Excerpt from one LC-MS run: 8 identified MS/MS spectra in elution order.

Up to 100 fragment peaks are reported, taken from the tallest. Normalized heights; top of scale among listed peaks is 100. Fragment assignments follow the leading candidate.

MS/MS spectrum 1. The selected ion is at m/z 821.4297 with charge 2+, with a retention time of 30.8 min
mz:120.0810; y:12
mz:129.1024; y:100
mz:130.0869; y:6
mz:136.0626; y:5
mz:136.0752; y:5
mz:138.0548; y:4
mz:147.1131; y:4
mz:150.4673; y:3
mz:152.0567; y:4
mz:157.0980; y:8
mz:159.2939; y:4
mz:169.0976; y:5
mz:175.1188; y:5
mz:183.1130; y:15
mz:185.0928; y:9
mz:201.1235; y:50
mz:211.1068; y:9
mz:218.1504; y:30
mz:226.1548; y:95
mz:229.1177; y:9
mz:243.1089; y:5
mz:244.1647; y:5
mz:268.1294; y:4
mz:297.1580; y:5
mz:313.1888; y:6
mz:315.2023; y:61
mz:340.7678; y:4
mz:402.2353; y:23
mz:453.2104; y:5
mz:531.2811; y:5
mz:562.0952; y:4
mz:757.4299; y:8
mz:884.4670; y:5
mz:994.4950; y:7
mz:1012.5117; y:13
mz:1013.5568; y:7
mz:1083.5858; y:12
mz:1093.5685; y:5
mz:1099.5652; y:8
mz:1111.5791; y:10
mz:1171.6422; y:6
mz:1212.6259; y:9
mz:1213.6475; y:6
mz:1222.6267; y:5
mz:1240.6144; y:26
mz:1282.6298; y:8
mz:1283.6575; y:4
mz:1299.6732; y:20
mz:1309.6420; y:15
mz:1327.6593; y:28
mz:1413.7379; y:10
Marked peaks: y2 +KA (218.1504), y3 +P (315.2023), y4 +S (402.2353), y5 +E (531.2811), y10 (1013.5568), y12 +SA (1171.6422), y15 +GGQ (1413.7379), b2 +EV (229.1177), b9 (884.4670), b11 +GA (1012.5117), b12 +V (1111.5791), b13 +E (1240.6144), b14 +S (1327.6593), b2-H2O (211.1068), b3-H2O (268.1294), b5-H2O (453.2104), b11-H2O (994.4950), b12-H2O (1093.5685), b13-H2O (1222.6267), b14-H2O (1309.6420), a2 (201.1235), a12 (1083.5858), a13 (1212.6259), VG-CO internal (129.1024), VG internal (157.0980), SP internal (185.0928), PK internal (226.1548), GGQ internal (243.1089), SPK internal (313.1888)
Putative peptide: EVGGQSAVRGAVESPKA
How sure: 99%
Close rivals: none in contention
Share of listed intensity explained: 80%
Backbone bonds with an ion: 9 of 16
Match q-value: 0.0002

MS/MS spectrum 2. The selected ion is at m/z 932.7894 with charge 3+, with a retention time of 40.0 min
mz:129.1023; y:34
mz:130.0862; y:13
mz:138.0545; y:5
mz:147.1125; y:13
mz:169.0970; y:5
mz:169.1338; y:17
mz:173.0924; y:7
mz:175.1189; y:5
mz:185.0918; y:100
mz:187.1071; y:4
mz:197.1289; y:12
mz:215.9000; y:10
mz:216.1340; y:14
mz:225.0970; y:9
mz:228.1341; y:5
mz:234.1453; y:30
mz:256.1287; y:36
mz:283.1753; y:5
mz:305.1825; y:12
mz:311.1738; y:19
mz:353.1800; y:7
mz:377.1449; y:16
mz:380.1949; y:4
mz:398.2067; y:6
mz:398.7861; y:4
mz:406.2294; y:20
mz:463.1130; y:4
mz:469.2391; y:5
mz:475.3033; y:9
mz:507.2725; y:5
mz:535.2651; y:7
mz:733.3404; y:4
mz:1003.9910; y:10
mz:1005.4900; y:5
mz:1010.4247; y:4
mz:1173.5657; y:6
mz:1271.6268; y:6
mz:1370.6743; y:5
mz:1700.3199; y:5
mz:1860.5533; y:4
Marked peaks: y1 +K (147.1125), y2 +S (234.1453), y3 +A (305.1825), y4 +T (406.2294), y19++ (1003.9910), b2 +(ac)-AA (185.0918), b3 +A (256.1287), b4 +P (353.1800), y1-H2O (129.1023), y1-NH3 (130.0862), y2-H2O (216.1340), a3 (228.1341), AP internal (169.0970), PV-CO internal (169.1338), TA internal (173.0924), PV internal (197.1289), SH internal (225.0970), PVN internal (311.1738), PVNSH internal (535.2651)
Putative peptide: (ac)-AAAPVNSHSQAQSEASPRPEYAVTASK
How sure: 90%
Close rivals: none in contention
Share of listed intensity explained: 75%
Backbone bonds with an ion: 8 of 26
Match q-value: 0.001

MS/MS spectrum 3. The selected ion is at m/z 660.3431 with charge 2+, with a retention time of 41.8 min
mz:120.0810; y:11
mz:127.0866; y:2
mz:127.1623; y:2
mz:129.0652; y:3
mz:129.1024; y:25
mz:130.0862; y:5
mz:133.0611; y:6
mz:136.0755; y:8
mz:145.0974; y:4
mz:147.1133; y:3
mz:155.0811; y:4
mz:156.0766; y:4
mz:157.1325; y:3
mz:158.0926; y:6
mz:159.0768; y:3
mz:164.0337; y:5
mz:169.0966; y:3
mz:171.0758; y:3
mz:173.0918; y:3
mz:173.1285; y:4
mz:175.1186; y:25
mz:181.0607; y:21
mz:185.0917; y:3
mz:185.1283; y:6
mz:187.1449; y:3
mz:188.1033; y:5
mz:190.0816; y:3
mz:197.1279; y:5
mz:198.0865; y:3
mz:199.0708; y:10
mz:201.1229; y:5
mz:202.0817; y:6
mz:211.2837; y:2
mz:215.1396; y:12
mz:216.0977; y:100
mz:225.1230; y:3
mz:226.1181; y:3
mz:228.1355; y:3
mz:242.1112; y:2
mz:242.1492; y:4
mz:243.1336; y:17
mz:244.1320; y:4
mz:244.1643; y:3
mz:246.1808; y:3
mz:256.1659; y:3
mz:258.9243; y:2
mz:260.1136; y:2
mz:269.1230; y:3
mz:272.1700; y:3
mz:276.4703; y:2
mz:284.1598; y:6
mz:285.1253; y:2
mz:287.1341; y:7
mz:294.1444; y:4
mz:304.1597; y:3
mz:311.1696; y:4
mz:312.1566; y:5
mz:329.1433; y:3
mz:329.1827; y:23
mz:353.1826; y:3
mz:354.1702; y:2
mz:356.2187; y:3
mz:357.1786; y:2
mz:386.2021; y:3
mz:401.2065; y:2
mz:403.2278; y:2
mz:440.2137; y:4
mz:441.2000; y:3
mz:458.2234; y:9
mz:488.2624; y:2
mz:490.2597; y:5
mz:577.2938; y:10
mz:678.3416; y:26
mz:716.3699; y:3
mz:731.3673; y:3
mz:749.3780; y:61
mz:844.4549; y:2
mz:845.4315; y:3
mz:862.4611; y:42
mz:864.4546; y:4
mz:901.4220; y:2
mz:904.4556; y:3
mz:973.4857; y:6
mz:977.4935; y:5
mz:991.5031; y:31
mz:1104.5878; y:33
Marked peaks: y1 +R (175.1186), y2 +E (304.1597), y3 +V (403.2278), y4 +S (490.2597), y5 +S (577.2938), y6 +T (678.3416), y7 +A (749.3780), y8 +I (862.4611), y9 +E (991.5031), y10 +L (1104.5878), b2 +SQ (216.0977), b3 +L (329.1827), b4 +E (458.2234), y1-NH3 (158.0926), y2-NH3 (287.1341), y3-NH3 (386.2021), y7-H2O (731.3673), y8-H2O (844.4549), y8-NH3 (845.4315), y9-H2O (973.4857), b2-H2O (198.0865), b2-NH3 (199.0708), b3-H2O (311.1696), b3-NH3 (312.1566), b4-H2O (440.2137), b4-NH3 (441.2000), a2 (188.1033), AT-CO internal (145.0974), AT-H2O internal (155.0811), IA-CO internal (157.1325), AT internal (173.0918), IA internal (185.1283), LE-CO internal (215.1396), LE-H2O internal (225.1230), QL internal (242.1492), LE internal (243.1336), LEI internal (356.2187)
Putative peptide: SQLEIATSSVER
How sure: 99%
Close rivals: none in contention
Share of listed intensity explained: 70%
Backbone bonds with an ion: 10 of 11
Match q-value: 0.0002

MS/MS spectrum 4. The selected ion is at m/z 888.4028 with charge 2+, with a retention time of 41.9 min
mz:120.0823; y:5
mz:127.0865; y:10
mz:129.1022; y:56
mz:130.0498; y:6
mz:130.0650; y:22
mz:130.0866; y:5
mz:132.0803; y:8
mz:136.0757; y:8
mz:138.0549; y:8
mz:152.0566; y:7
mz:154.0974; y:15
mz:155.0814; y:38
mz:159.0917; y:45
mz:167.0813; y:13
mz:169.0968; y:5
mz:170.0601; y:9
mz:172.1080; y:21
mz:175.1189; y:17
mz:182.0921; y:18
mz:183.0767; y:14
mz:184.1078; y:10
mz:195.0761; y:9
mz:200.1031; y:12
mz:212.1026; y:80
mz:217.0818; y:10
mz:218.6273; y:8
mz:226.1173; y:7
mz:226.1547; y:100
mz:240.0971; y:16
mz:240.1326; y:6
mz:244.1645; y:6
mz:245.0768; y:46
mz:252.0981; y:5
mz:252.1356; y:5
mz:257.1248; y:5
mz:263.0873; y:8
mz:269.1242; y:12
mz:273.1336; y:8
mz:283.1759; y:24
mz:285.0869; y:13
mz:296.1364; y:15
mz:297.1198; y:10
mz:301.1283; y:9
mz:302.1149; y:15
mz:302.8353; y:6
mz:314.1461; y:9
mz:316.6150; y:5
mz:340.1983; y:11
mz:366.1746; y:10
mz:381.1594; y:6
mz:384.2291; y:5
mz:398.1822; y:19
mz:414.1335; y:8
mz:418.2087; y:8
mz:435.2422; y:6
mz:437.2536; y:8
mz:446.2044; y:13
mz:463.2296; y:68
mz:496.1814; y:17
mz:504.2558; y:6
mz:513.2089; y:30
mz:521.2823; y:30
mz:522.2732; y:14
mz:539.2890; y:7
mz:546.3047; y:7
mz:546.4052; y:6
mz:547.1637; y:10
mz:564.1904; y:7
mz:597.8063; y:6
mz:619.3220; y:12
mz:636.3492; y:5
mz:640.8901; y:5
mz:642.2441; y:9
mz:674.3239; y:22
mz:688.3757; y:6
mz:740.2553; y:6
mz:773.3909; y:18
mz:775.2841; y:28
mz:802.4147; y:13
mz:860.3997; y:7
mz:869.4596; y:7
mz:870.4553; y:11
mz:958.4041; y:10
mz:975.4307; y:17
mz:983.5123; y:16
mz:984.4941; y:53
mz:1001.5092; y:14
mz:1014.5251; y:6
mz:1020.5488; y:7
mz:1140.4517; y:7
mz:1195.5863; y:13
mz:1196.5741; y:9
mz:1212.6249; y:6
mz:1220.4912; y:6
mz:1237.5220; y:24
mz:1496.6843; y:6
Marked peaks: y2 +ED (263.0873), y4 +WD (564.1904), y6 +PN (775.2841), y10 (1140.4517), y11 +P (1237.5220), b2 +QA (200.1031), b3 +G (257.1248), b4 +G (314.1461), b6 +PK (539.2890), b7 +P (636.3492), b11 (1001.5092), b13 +PN (1212.6249), y2-H2O (245.0768), y11-NH3 (1220.4912), b2-H2O (182.0921), b2-NH3 (183.0767), b3-NH3 (240.0971), b4-H2O (296.1364), b4-NH3 (297.1198), b6-H2O (521.2823), b6-NH3 (522.2732), b7-NH3 (619.3220), b9-NH3 (773.3909), b10-H2O (869.4596), b10-NH3 (870.4553), b10-H2O++ (435.2422), b11-H2O (983.5123), b11-NH3 (984.4941), b13-NH3 (1195.5863), b13-H2O++ (597.8063), b15-NH3 (1496.6843), a2 (172.1080), GGP internal (212.1026), PPG internal (252.1356), GPN internal (269.1242), GPK internal (283.1759), GGPK internal (340.1983), PGPN internal (366.1746), PNW internal (398.1822), PPGPN internal (463.2296), PNWD internal (513.2089), imm. W (159.0917)
Putative peptide: QAGGPKPPGPNPNWDED
How sure: 99%
Close rivals: none in contention
Share of listed intensity explained: 54%
Backbone bonds with an ion: 8 of 16
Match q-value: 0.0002

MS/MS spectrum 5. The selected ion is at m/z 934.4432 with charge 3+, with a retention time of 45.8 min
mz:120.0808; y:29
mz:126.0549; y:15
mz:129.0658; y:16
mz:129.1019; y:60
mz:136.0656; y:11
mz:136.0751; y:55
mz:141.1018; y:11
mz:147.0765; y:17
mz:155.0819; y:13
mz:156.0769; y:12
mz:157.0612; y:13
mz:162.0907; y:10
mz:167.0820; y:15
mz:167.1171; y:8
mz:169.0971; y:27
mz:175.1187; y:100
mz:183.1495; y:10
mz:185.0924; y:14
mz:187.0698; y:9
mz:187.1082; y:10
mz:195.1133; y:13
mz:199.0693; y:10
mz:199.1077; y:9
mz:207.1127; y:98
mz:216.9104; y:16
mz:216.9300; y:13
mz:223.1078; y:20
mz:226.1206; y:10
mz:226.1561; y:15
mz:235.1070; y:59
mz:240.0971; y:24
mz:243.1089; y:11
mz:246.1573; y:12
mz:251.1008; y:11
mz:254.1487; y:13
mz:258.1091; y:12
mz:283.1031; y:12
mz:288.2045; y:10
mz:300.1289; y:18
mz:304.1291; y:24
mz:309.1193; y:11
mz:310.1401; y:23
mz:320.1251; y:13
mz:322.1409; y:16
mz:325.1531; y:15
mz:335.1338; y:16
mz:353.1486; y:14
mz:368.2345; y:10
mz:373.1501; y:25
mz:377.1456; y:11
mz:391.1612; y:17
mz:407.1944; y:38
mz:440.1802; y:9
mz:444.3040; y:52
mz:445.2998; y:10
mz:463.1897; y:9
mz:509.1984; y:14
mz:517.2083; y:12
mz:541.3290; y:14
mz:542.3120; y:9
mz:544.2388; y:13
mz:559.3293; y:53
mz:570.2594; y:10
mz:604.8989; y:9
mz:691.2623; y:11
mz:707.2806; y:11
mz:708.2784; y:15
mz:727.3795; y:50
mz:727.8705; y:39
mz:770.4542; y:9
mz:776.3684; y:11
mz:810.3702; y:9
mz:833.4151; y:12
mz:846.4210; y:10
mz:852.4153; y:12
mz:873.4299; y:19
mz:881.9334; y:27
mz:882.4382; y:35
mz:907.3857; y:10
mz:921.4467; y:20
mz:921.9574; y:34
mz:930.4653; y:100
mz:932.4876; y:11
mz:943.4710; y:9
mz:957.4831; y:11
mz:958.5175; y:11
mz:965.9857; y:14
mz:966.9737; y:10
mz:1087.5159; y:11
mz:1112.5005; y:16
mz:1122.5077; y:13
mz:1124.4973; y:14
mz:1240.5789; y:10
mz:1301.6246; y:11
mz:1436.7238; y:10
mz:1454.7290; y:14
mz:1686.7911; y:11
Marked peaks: y1 +R (175.1187), y3 +LR (444.3040), y4 +D (559.3293), y13++ (727.3795), y15++ +PD (833.4151), y16++ +P (881.9334), y17++ +P (930.4653), y18++ +A (965.9857), y23++ (1240.5789), b2 +SF (235.1070), b3 +S (322.1409), y4-H2O (541.3290), y4-NH3 (542.3120), y13-NH3 (1436.7238), y14-NH3++ (776.3684), y16-NH3++ (873.4299), y17-H2O++ (921.4467), y17-NH3++ (921.9574), y18-NH3++ (957.4831), b3-H2O (304.1291), b4-H2O (391.1612), a2 (207.1127), AP-CO internal (141.1018), PP-CO internal (167.1171), AP internal (169.0971), PP internal (195.1133), SY-CO internal (223.1078), NQ internal (243.1089), SY internal (251.1008), GNQ internal (300.1289), PPD internal (310.1401), YGN internal (335.1338), PPPD internal (407.1944), YGNQ internal (463.1897), PPDYA internal (544.2388), PPPDY internal (570.2594), imm. F (120.0808), imm. Y (136.0751), y16++ 13C (882.4382)
Putative peptide: SFSSYGNQAPPPDYASSKVGSDDLRR
How sure: 90%
Close rivals: none in contention
Share of listed intensity explained: 58%
Backbone bonds with an ion: 10 of 25
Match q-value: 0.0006

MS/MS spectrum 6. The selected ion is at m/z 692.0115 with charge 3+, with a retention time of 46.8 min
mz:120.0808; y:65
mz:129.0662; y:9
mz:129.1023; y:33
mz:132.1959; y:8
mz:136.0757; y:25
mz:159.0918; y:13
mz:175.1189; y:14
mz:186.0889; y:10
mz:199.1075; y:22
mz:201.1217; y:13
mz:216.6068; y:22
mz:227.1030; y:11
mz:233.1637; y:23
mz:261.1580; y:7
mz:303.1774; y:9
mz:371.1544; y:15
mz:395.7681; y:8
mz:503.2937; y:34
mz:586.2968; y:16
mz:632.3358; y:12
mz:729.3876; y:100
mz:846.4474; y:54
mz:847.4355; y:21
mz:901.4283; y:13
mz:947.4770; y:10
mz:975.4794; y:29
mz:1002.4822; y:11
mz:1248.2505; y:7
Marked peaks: y1 +R (175.1189), y3 +AG (303.1774), y5 +SL (503.2937), y6 +E (632.3358), y7 +P (729.3876), y9 +GD (901.4283), y10 +T (1002.4822), b2 +FI (261.1580), b7 (846.4474), b8 +E (975.4794), a2 (233.1637), AG internal (129.0662), PT internal (199.1075), IS internal (201.1217), EP internal (227.1030), PTGD internal (371.1544), imm. F (120.0808)
Putative peptide: FISRINDEPTGDPESLAGR
How sure: 99%
Close rivals: none in contention
Share of listed intensity explained: 72%
Backbone bonds with an ion: 10 of 18
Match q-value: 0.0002

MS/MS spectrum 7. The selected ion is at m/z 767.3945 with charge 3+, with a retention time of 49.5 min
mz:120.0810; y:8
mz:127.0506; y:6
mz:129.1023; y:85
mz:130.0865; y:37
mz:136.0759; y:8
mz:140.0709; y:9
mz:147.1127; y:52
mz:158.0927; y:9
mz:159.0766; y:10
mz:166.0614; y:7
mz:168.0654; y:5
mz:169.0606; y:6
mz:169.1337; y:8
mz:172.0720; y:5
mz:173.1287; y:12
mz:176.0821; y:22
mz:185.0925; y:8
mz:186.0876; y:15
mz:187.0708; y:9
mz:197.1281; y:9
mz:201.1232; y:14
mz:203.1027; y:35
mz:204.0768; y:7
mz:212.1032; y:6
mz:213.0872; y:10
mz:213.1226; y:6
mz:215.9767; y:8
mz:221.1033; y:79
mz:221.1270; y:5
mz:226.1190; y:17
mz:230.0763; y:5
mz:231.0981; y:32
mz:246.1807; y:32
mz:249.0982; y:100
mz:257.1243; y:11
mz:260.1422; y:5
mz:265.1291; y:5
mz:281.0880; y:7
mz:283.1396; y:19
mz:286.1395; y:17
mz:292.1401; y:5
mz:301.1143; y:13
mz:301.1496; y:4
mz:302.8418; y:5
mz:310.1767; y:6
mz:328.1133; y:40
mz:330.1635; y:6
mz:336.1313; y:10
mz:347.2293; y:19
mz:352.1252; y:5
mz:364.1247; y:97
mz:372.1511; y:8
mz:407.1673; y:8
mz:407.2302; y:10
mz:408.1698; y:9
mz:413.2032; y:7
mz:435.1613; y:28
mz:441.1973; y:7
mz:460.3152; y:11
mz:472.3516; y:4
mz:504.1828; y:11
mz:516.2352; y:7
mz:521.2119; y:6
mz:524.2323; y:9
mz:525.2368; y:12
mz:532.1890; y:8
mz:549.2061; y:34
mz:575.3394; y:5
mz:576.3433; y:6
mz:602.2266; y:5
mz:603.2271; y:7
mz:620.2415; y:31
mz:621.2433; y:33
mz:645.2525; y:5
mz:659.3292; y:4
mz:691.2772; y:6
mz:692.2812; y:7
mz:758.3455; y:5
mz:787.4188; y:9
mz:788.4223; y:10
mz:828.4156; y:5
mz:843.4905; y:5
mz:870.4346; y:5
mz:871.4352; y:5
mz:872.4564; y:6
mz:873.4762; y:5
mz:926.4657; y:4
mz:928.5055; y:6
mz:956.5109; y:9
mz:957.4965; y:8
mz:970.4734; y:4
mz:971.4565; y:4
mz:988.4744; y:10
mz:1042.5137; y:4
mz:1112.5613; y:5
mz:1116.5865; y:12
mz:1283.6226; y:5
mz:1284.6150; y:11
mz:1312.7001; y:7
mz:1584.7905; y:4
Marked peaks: y1 +K (147.1127), y2 +V (246.1807), y4 +LI (472.3516), y7 +DQQ (843.4905), y10 +SGE (1116.5865), y12 +PV (1312.7001), y17++ (928.5055), b2 +TE (231.0981), b3 +V (330.1635), b5 +DA (516.2352), b9 (988.4744), b18++ (971.4565), y1-H2O (129.1023), y1-NH3 (130.0865), b2-H2O (213.0872), b9-H2O (970.4734), a2 (203.1027)
Putative peptide: TEVDAVMKNPVSGEDQQLIVK
How sure: 99%
Close rivals: none in contention
Share of listed intensity explained: 25%
Backbone bonds with an ion: 11 of 20
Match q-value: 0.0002

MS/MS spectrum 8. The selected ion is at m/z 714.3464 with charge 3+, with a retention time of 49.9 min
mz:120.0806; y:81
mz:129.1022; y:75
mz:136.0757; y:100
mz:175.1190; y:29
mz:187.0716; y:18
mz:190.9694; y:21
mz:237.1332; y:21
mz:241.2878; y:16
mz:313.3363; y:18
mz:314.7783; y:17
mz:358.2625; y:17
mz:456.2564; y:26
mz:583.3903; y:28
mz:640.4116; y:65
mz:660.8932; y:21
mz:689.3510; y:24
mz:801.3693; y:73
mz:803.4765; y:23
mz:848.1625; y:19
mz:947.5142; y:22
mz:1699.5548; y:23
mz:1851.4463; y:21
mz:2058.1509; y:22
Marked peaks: y1 +R (175.1190), y5 (583.3903), y6 +G (640.4116), y7 +Y (803.4765), y9 +GS (947.5142), b4 (456.2564), b7 +ETD (801.3693), AD internal (187.0716), imm. Y (136.0757)
Putative peptide: RLADETDYDDGSYGPVLVR
How sure: 90%
Close rivals: none in contention
Share of listed intensity explained: 49%
Backbone bonds with an ion: 7 of 18
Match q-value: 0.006

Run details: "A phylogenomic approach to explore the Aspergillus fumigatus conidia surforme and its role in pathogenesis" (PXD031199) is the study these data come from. Conditions of this sample: material: conidial surface peptides (trypsin shaving); medium: potato dextrose agar. Digestion enzyme: trypsin. Run on Q Exactive HF.